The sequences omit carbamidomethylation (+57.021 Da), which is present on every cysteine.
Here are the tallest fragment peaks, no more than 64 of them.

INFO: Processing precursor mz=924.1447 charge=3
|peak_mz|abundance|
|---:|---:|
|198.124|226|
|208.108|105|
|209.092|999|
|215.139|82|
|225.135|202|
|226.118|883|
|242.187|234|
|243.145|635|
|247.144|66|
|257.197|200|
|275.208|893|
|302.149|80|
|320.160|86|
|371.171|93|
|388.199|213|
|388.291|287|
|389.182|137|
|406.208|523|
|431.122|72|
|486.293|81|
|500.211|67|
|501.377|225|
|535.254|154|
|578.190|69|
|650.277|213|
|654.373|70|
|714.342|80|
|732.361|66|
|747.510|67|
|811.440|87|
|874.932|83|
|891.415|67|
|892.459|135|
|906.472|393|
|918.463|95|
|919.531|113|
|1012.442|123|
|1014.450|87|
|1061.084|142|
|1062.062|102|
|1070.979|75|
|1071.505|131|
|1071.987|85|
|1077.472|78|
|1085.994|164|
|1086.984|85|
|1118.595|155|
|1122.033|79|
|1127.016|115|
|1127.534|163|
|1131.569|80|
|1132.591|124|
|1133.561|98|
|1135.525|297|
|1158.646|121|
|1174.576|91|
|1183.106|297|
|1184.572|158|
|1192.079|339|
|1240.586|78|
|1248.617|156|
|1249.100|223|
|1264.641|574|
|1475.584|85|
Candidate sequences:
#1 NKYEDEINKRTEMENEFVLIKK	good, 90%
Modifications: none; Precursor error: +4.2 ppm; Share of listed intensity explained: 61%; Protein: Keratin, type II cytoskeletal 8 (KRT8, P05787); Location: 177-198
Marked peaks: {"275.208": "y(2)", "388.291": "y(3)", "501.377": "y(4)", "747.510": "y(6)", "1061.084": "y(17)²⁺", "1118.595": "y(18)²⁺", "1183.106": "y(19)²⁺", "1264.641": "y(20)²⁺", "243.145": "b(2)", "406.208": "b(3)", "535.254": "b(4)", "650.277": "b(5)", "1012.442": "b(16)²⁺", "1085.994": "b(17)²⁺", "1135.525": "b(18)²⁺", "1192.079": "b(19)²⁺", "1248.617": "b(20)²⁺", "257.197": "y(2)-H2O", "1174.576": "y(19)-NH3²⁺", "225.135": "b(2)-H2O", "226.118": "b(2)-NH3", "388.199": "b(3)-H2O", "389.182": "b(3)-NH3", "1077.472": "b(17)-NH3²⁺", "1127.016": "b(18)-NH3²⁺", "918.463": "precursor-NH3³⁺", "242.187": "internal IK", "247.144": "internal FV"}

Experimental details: The sample is from Homo sapiens. Digested with trypsin. The peptide ions were fragmented by HCD.